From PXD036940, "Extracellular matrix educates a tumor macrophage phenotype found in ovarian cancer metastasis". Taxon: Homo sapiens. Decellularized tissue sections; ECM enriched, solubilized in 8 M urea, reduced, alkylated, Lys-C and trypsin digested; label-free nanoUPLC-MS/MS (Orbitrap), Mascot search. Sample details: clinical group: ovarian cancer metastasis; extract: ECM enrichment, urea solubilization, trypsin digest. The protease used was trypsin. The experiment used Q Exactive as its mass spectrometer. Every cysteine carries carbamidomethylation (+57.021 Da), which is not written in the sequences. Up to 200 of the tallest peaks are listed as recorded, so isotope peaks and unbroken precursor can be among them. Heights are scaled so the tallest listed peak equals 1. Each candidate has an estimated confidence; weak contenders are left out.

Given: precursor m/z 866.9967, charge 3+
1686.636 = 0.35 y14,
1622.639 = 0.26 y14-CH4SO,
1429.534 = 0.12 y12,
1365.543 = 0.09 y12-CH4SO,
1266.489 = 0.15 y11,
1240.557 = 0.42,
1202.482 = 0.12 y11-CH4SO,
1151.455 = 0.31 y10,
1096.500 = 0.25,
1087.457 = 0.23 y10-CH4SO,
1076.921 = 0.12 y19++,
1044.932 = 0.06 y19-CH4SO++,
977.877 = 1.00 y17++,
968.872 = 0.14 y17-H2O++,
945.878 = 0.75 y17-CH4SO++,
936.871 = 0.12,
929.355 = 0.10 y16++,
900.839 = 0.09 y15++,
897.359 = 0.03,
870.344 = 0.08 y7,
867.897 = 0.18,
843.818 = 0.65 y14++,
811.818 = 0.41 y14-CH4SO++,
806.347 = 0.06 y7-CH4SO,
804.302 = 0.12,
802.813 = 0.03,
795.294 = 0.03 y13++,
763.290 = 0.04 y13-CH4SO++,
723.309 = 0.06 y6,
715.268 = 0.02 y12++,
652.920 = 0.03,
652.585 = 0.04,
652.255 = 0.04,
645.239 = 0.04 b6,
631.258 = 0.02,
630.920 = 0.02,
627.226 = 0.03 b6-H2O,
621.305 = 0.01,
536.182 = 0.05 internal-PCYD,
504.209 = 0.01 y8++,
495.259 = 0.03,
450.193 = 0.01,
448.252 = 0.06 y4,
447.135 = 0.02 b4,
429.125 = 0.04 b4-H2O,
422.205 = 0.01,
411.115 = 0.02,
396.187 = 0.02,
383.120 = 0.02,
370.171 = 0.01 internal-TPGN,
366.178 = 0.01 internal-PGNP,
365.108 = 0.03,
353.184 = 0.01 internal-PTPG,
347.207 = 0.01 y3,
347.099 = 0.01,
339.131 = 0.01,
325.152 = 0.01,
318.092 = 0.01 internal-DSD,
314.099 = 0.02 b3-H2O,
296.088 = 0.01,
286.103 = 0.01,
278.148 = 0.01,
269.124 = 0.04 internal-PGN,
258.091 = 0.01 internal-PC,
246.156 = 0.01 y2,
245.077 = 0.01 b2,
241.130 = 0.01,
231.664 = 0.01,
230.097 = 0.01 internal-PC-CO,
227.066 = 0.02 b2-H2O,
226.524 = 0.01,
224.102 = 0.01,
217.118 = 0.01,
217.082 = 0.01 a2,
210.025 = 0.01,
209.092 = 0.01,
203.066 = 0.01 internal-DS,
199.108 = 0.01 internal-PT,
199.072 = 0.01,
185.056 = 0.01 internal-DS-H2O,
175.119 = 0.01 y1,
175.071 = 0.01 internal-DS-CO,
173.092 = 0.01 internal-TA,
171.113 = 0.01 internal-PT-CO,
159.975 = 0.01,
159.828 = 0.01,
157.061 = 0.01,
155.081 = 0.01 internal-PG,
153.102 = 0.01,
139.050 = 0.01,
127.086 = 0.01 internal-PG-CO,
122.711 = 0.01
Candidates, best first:
1. EDSDPTPGNPCYDGSHM[Oxidation]CDTTAR (prob. 99%)
PTMs: oxidation on M17; Formula: C101H151N31O44S3; Theoretical neutral mass: 2597.9693 Da; Precursor mass error: -0.4 ppm; Bonds covered: 17 of 22; Neutral mass: 2597.968 Da